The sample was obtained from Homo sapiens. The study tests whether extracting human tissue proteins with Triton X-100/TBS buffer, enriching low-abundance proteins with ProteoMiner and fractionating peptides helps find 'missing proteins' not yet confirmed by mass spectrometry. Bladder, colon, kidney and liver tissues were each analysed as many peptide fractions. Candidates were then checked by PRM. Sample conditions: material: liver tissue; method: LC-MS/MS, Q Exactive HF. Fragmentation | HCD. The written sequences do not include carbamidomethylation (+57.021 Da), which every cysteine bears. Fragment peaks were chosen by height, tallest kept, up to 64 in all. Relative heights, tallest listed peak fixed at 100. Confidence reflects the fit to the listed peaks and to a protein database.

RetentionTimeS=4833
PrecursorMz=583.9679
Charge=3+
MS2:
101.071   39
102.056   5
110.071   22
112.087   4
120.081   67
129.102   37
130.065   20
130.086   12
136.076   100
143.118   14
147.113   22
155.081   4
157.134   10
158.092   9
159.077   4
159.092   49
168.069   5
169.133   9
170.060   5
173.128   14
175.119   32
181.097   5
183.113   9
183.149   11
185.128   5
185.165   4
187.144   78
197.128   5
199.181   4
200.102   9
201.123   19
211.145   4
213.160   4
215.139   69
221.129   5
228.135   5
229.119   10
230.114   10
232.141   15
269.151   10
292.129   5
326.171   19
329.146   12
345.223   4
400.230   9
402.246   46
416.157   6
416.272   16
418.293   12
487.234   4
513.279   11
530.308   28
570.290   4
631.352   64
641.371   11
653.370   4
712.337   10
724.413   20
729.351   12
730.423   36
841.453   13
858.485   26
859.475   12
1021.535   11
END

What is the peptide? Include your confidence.
TLVDNWYQVTQGIGR (99%)

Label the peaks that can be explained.
imm. Q at 101.071, imm. R-NH3 at 112.087, imm. Y at 136.076, y1-NH3 at 158.092, imm. W at 159.092, int(VT-CO) at 173.128, y1 at 175.119, int(VT-H2O) at 183.113, int(LV-CO) at 185.165, a2 at 187.144, b2-H2O at 197.128, int(VT) at 201.123, int(LV) at 213.160, b2 at 215.139, int(QV) at 228.135, int(TQ) at 230.114, y2 at 232.141, int(YQ) at 292.129, int(VDN) at 329.146, y3 at 345.223, y4 at 402.246, int(DNW) at 416.157, y5-NH3 at 513.279, y5 at 530.308, y6 at 631.352, b6-NH3 at 712.337, b6 at 729.351, y7 at 730.423, y8-NH3 at 841.453, y8 at 858.485, y9 at 1021.535